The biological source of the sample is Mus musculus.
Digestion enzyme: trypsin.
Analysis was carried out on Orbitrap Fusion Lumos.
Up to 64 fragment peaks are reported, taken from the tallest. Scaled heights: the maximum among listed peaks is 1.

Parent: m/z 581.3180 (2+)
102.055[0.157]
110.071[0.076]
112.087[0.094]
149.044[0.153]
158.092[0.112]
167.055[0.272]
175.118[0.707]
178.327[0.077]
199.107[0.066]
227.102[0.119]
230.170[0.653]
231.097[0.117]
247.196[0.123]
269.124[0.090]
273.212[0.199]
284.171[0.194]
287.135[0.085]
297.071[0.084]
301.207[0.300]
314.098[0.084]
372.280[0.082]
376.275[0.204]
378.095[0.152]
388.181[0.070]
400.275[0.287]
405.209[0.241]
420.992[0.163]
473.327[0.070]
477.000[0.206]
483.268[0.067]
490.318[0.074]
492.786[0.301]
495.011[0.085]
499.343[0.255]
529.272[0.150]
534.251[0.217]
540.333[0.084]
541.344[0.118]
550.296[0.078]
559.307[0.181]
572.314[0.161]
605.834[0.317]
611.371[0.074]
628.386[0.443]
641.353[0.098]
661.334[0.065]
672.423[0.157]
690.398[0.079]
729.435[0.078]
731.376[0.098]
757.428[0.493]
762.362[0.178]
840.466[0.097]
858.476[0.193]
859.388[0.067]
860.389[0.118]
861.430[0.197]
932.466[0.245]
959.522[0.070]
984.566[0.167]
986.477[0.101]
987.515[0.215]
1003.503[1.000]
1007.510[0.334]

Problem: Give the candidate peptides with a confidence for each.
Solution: [TMT6plex]-AVVEQ[Deamidated]TER
Certainty: very high
Alternatives: none

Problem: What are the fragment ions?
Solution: 102.055 imm E; 112.087 imm R-NH3; 158.092 y(1)-NH3; 175.118 y(1); 230.170 cleaved tag; 273.212 a(1); 287.135 y(2)-NH3; 301.207 b(1); 372.280 a(2); 388.181 y(3)-NH3; 400.275 b(2); 405.209 y(3); 499.343 b(3); 534.251 y(4); 572.314 precursor-H2O^2; 628.386 b(4); 729.435 a(5); 757.428 b(5); 762.362 y(6); 840.466 b(6)-H2O; 858.476 b(6); 861.430 y(7); 959.522 a(7); 987.515 b(7)

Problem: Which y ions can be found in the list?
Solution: y1, y3, y4, y6 and y7.

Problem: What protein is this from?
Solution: Myosin-6 (Myh6, Q02566), residues 1692 to 1699 (other genes whose proteins hold it: 2).

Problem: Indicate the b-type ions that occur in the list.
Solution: b1, b2, b3, b4, b5, b6 and b7.

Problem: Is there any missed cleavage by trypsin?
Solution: No missed sites.